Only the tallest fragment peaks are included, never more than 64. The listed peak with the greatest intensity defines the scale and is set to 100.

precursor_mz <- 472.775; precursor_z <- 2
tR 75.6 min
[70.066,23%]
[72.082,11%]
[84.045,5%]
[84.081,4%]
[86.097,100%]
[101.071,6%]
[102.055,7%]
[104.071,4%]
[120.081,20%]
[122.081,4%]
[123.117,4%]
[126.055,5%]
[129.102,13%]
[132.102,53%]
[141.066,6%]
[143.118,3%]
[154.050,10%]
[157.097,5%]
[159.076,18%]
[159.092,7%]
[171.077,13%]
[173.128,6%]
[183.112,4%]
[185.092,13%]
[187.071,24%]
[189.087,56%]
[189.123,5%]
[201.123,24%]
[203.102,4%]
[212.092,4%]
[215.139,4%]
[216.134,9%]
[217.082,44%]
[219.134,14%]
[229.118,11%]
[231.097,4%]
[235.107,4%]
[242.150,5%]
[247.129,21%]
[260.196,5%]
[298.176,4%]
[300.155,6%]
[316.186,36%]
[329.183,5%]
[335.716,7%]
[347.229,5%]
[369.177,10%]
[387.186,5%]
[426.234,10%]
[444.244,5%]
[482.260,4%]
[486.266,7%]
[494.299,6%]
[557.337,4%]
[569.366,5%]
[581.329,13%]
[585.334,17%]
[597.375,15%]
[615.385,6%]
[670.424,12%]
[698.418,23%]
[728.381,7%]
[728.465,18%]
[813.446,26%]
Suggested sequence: TDLRVIDL (confidence 0.70); else SELRVLDI (confidence 0.15)
The evidence is split between these peptides.
Measured neutral mass: 943.535 Da
Annotated peaks for the leading candidate: 132.102 y1, 247.129 y2, 615.385 y5, 728.465 y6, 217.082 b2, 486.266 b4, 585.334 b5, 698.418 b6, 813.446 b7, 229.118 y2-H2O, 597.375 y5-H2O, 189.087 a2, 557.337 a5, 670.424 a6, 72.082 imm(V), 86.097 imm(L/I)

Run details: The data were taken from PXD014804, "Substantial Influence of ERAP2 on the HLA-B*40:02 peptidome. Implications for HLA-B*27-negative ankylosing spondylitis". Organism: Homo sapiens. Recorded for this sample: strain: HMy2.C1R transfected with HLA-B*40:02; material: B lymphoblastoid cells; extract: HLA class I-bound peptides (W6/32 immunoaffinity, acid elution). Take into account that no protease digestion was applied to these peptides. Acquisition: HCD on Q Exactive.